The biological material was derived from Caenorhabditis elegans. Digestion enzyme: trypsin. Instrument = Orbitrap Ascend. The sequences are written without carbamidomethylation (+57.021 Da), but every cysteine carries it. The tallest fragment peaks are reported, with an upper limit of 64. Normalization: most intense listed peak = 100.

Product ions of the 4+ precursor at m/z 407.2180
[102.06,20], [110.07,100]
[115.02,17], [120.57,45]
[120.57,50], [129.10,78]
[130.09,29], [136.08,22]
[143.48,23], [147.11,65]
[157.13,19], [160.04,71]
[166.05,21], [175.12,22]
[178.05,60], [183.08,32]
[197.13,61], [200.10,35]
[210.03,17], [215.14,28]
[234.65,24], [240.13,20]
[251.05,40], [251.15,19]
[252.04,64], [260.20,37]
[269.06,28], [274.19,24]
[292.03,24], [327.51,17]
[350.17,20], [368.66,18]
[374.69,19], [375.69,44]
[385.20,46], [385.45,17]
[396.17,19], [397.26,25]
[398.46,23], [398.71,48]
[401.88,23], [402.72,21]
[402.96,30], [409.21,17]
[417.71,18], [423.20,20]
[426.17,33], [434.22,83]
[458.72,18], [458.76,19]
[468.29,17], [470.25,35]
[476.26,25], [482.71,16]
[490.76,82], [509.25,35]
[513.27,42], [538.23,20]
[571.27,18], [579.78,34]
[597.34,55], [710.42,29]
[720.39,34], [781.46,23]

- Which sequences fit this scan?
  AQEKHNHALEAHLK
Probability correct: 0.99

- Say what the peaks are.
  102.06: Imm-E
110.07: Imm-H
129.10: y1-18
130.09: y1-17
147.11: y1
183.08: b2-17
200.10: b2
234.65: y4^2+
260.20: y2
397.26: y3
402.72: p-18^4+
402.96: p-17^4+
423.20: b7^2+
458.72: b8^2+
468.29: y4
476.26: y12^3+
509.25: EKHN internal
571.27: b10-17^2+
579.78: b10^2+
597.34: y5
710.42: y6
781.46: y7